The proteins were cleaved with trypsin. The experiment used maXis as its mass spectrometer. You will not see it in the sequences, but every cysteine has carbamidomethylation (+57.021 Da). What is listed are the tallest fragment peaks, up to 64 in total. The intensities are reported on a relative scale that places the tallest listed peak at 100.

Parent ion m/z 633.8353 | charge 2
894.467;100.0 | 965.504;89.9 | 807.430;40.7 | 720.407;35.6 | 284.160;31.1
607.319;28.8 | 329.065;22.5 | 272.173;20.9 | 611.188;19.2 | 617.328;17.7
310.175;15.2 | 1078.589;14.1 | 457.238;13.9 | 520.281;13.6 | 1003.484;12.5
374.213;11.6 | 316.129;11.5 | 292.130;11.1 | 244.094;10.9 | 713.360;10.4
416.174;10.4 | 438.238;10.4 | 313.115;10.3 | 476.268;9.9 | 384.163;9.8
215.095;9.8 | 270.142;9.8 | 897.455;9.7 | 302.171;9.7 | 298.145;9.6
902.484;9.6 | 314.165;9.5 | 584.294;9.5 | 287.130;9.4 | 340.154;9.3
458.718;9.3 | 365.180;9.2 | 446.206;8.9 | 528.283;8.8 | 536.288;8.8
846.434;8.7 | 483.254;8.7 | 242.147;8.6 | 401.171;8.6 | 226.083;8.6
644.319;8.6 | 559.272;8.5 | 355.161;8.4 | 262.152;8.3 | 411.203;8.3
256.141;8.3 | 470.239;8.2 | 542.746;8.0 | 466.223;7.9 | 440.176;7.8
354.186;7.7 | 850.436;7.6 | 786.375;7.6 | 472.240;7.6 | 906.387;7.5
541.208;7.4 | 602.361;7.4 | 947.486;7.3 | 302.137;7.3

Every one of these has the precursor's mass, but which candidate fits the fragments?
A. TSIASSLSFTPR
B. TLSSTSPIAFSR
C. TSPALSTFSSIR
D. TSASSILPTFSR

A = TSIASSLSFTPR.

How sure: very strong
Identified fragments:
mz,ion
894.467,b9
965.504,y9
807.430,y7
720.407,y6
284.160,b3-H2O
607.319,y5
272.173,y2
1078.589,y10
520.281,y4
302.171,b3
483.254,y9++
947.486,y9-H2O